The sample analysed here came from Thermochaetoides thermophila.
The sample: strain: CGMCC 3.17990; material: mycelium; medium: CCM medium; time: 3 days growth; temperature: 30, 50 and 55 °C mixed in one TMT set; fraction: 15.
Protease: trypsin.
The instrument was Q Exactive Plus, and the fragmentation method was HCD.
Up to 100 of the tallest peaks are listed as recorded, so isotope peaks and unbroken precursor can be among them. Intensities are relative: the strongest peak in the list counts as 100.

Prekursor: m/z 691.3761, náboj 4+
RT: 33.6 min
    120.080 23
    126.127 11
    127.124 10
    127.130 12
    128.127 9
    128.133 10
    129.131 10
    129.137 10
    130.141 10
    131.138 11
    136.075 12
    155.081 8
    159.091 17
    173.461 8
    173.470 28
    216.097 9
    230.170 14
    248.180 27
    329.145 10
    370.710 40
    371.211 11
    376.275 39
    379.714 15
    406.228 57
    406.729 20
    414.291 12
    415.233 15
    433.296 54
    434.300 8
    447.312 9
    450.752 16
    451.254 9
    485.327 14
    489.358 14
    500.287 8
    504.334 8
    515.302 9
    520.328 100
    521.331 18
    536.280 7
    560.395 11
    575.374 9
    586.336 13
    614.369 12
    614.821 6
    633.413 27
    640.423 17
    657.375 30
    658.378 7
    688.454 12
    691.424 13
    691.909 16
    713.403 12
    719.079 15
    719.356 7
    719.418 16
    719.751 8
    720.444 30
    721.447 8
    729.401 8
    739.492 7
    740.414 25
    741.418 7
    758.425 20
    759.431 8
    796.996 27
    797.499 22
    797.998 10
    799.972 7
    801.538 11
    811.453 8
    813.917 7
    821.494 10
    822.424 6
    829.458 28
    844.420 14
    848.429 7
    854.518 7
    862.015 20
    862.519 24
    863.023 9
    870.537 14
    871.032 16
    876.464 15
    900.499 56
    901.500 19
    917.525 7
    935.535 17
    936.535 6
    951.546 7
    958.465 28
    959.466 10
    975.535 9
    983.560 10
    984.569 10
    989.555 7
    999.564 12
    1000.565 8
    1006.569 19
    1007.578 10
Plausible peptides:
1) [TMT6plex]-VADAATAAVNDVTNTLANTSISGK[TMT6plex]	0.99
Modified residues: a TMT 6/10/11-plex tag on the N-terminus and a TMT 6/10/11-plex tag on K24; Error: -4.0 ppm; Share of listed intensity explained: 46%; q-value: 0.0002; Protein match: RRM domain-containing protein (CTHT_0034440, G0S6C7); Neutral mass: 2761.475 Da
Peak labels:
  520.33 y3+
  900.50 b8+
  433.30 y2+
  376.28 y1+
  657.38 b5+
  720.44 y5+
  829.46 b7+
  633.41 y4+
  740.41 b6-H2O+
  758.43 b6+
  901.50 b8+ isotope
  1006.57 y8+
  521.33 y3+ isotope
  935.54 y7+
  230.17 tag ion
  586.34 b4+
  999.56 b9+
  127.13 reporter ion
  126.13 reporter ion
  131.14 reporter ion
  1007.58 y8+ isotope
  821.49 y6+
  329.15 int VND
  130.14 reporter ion
  129.13 reporter ion
  129.14 reporter ion
  127.12 reporter ion
  128.13 reporter ion
  128.13 reporter ion
  515.30 b3+
  759.43 b6+ isotope
  811.45 b7-H2O+
  1000.57 b9+ isotope
  721.45 y5+ isotope
  434.30 y2+ isotope
  658.38 b5+ isotope
  917.53 y7-H2O+
  741.42 b6-H2O+ isotope
  936.54 y7+ isotope